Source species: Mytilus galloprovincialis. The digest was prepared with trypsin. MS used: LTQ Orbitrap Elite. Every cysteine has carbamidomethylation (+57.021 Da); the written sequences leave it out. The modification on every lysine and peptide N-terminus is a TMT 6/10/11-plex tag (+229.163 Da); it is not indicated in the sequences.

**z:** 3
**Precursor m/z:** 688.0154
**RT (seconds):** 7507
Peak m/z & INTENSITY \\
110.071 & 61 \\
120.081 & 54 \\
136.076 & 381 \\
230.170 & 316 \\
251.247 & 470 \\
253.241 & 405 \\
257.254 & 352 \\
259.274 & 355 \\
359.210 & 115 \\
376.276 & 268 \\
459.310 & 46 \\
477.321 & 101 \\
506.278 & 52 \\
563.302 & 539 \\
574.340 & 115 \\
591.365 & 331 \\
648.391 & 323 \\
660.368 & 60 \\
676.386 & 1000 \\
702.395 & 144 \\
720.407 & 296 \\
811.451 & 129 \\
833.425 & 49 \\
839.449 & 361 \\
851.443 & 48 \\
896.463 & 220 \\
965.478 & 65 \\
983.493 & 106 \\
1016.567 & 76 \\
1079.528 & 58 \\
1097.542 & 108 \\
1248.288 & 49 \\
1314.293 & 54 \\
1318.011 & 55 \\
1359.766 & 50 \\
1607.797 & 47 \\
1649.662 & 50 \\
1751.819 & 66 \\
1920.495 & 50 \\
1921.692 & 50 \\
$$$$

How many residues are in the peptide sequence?
Residue count: 14.

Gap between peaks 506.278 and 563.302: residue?
Subtraction gives 57.024, which matches the residue mass of glycine (G) (57.021).

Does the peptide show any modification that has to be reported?
No, none to report.

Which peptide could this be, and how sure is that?
EFGLYGSNNMENTK
Probability: 99%

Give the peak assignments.
b4 (676.386); b3 (563.302); imm. Y (136.076); b5 (839.449); y3 (591.365); a4 (648.391); cleaved tag (230.170); y4 (720.407); y1 (376.276); b6 (896.463); y4-H2O (702.395); a5 (811.451); y3-NH3 (574.340); b1 (359.210); b8 (1097.542); b7 (983.493); y2 (477.321); y6 (965.478); y7 (1079.528); imm. F (120.081); b2 (506.278); y5-H2O (833.425); y5 (851.443); y2-H2O (459.310)

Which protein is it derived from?
Prostaglandin-H2 D-isomerase / glutathione transferase (MGAL_10B018263, A0A8B6DR61), residues 76 to 89 (not unique: other genes encoding it, 4).

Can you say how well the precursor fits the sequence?
Theoretical m/z 688.0154; mass error 0.0 ppm.

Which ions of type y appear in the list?
y1, y2, y3, y4, y5, y6 and y7.